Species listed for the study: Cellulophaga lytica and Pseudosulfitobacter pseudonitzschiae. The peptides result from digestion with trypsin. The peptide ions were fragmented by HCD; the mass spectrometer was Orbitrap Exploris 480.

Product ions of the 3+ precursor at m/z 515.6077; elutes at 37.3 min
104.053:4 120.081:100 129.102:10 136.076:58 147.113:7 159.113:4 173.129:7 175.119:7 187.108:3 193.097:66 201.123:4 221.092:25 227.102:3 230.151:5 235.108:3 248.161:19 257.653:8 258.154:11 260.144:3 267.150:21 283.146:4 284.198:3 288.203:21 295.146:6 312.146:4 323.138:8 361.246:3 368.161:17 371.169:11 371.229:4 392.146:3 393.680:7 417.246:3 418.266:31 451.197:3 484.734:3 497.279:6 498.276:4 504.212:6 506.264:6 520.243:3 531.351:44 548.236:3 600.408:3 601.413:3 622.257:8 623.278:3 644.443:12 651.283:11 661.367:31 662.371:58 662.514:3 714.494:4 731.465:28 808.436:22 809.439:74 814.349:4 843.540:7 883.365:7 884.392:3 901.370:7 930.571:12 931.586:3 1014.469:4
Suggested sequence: MKEDFYSILGITK - 99%
Modified residues: none; Error: +3.7 ppm; Bond coverage: 10 of 12; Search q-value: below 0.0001; Species: Cellulophaga lytica; Residues whose order the peaks leave open: M1-K2, E3-D4
Annotation:
m/z 104.053: imm(M)
m/z 120.081: imm(F)
m/z 129.102: y(1)-18
m/z 136.076: imm(Y)
m/z 147.113: y(1)
m/z 201.123: y(4)-17(2+)
m/z 230.151: y(2)-18
m/z 248.161: y(2)
m/z 260.144: b(2)
m/z 284.198: int(ILG)
m/z 361.246: y(3)
m/z 371.169: b(3)-18
m/z 371.229: int(SILG)
m/z 392.146: int(EDF)
m/z 418.266: y(4)
m/z 451.197: b(7)(2+)
m/z 504.212: b(4)
m/z 520.243: int(KEDF)
m/z 531.351: y(5)
m/z 644.443: y(6)
m/z 651.283: b(5)
m/z 731.465: y(7)
m/z 814.349: b(6)
m/z 883.365: b(7)-18
m/z 901.370: b(7)
m/z 1014.469: b(8)
Probable second peptide in the scan: GYFFPELR [z=2] - y(1) 175.119, b(2) 221.092, y(2) 288.203, b(3) 368.161, y(3) 417.246, y(5) 661.367, y(6) 808.436